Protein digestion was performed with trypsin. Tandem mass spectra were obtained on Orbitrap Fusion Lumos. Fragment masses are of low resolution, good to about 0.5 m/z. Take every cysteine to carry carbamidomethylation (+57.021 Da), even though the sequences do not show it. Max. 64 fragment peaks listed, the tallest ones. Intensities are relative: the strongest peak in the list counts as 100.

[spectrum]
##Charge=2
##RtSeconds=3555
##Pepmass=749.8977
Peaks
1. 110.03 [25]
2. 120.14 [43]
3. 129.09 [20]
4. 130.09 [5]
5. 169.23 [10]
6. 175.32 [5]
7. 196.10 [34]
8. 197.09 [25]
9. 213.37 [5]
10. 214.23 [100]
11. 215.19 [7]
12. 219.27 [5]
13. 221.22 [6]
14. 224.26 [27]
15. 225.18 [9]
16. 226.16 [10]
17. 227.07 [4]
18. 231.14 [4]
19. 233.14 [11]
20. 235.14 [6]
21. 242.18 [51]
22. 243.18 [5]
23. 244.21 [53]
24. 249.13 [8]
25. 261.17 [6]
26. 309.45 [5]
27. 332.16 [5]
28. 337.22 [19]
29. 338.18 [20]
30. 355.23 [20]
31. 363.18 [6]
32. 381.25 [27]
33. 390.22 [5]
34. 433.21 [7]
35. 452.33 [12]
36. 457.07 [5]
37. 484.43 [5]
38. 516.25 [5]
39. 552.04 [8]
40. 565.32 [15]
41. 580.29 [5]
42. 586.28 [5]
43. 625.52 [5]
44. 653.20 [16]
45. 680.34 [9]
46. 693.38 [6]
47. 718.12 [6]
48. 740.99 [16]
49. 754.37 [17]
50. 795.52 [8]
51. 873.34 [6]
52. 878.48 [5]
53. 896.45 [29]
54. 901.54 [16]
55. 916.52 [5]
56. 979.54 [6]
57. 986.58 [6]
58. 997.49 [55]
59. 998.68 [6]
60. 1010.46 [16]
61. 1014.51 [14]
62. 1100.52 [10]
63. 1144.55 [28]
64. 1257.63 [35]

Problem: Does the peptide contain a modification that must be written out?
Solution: No reportable modification.

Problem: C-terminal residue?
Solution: The residue is lysine (K).

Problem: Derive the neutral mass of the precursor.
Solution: Result 1497.781 Da; calc: (m/z − 1.00728) × 2.

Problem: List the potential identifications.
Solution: QILFTTDDIAHPK
Estimated confidence: 0.99
Not ruled out: -

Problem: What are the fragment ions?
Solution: 110.03 imm. H | 120.14 imm. F | 129.09 y_1-18 | 214.23 a_2 | 224.26 b_2-18 | 226.16 y_2-18 | 242.18 b_2 | 244.21 y_2 | 337.22 b_3-18 | 338.18 b_3-17 | 355.23 b_3 | 363.18 y_3-18 | 381.25 y_3 | 452.33 y_4 | 484.43 b_4-18 | 565.32 y_5 | 586.28 b_5-17 | 680.34 y_6 | 740.99 precursor-18^2+ | 795.52 y_7 | 878.48 y_8-18 | 896.45 y_8 | 916.52 b_8-18 | 979.54 y_9-18 | 997.49 y_9 | 998.68 y_9 isotope | 1100.52 b_10-18 | 1144.55 y_10 | 1257.63 y_11